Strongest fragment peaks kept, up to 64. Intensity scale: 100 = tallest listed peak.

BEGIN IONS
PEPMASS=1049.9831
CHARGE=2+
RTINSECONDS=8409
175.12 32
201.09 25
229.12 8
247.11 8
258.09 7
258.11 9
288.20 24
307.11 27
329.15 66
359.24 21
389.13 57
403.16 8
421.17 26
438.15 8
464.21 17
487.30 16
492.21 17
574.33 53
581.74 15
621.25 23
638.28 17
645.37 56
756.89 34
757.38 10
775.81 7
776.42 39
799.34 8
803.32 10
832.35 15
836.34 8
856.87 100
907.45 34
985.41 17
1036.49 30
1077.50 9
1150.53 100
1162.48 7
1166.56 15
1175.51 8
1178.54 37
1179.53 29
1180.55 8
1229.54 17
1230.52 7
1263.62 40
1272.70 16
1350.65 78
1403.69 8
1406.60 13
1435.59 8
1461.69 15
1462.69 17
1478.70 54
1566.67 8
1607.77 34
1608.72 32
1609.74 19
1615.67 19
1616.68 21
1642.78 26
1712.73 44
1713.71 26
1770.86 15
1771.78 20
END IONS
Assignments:
m/z 175.12: y1
m/z 201.09: b2
m/z 258.11: int. EQ
m/z 288.20: y2
m/z 329.15: b3
m/z 359.24: y3
m/z 403.16: int. EQY-18
m/z 421.17: int. EQY
m/z 464.21: a4
m/z 487.30: y4
m/z 492.21: b4
m/z 574.33: y5
m/z 621.25: b5
m/z 645.37: y6
m/z 776.42: y7
m/z 836.34: b7
m/z 907.45: y8
m/z 1036.49: y9
m/z 1150.53: y10
m/z 1263.62: y11
m/z 1350.65: y12
m/z 1461.69: y13-17
m/z 1462.69: y13-17 isotope
m/z 1478.70: y13
m/z 1607.77: y14
Possible identities:
1. AEQYEQSINEMMASQALR 99%
Chemical formula: C86H139N25O32S2
Calculated monoisotopic mass: 2097.9459 Da
Error: +2.7 ppm
Explained intensity: 53%
Bonds covered: 16 of 17
Organism: Homo sapiens
Precursor neutral mass: 2097.952 Da
Order not fixed by the main ion series: A1-E2

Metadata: Material from Homo sapiens was analysed. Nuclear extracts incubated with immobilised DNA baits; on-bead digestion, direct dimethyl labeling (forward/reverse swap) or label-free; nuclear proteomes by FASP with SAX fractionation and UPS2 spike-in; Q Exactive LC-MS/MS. The sample: material: peripheral blood mononuclear cell nuclear extract; treatment: none (nuclear proteome); extract: nuclear extract, FASP digest; method: label-free, SAX fractionation; fraction: SAX pH 3. The peptide ions were fragmented by HCD.